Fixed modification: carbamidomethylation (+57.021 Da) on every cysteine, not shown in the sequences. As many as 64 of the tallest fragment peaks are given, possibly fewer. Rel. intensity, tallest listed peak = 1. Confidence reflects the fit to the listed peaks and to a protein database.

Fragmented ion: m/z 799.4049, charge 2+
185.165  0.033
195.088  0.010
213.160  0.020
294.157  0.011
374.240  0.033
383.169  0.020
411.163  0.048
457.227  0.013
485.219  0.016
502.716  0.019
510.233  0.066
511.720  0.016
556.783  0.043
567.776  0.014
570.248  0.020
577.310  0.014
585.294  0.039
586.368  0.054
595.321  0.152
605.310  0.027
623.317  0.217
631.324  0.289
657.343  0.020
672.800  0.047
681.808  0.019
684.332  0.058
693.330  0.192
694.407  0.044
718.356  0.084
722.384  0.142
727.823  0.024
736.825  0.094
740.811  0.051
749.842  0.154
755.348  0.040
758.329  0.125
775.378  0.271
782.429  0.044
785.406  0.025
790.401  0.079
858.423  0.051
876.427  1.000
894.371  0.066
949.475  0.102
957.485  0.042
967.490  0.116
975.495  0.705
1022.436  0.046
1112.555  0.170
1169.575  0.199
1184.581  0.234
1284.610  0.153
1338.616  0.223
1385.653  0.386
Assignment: VITDGHVTGSPCGGIK
Confidence: 99%
Runners-up: none
Calculated monoisotopic mass: 1596.7930 Da | Precursor error: +1.4 ppm | Explained intensity: 79% | Cleavages seen: 11 of 15 | From protein: Collagen alpha-2(VI) chain (COL6A2, P12110) | Location: 159-174 | Species: Homo sapiens | Order not fixed by the main ion series: V1-I2, P11-C12, I15-K16
Annotation:
374.240 y4
631.324 y6
718.356 y7
775.378 y8
876.427 y9
975.495 y10
1112.555 y11
556.783 y11++
1169.575 y12
585.294 y12++
1284.610 y13
1385.653 y14
693.330 y14++
213.160 b2
623.317 b6
722.384 b7
967.490 b10
1338.616 b14
858.423 y9-H2O
957.485 y10-H2O
605.310 b6-H2O
949.475 b10-H2O
185.165 a2
595.321 a6
790.401 p-H2O++
195.088 int GH
294.157 int GHV
411.163 int TDGH
485.219 int PCGGI

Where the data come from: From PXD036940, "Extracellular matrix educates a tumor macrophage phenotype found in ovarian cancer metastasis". The sample comes from Homo sapiens. The sample: clinical group: ovarian cancer metastasis; extract: ECM enrichment, urea solubilization, trypsin digest. enzyme=trypsin. Tandem mass spectra were obtained on Q Exactive.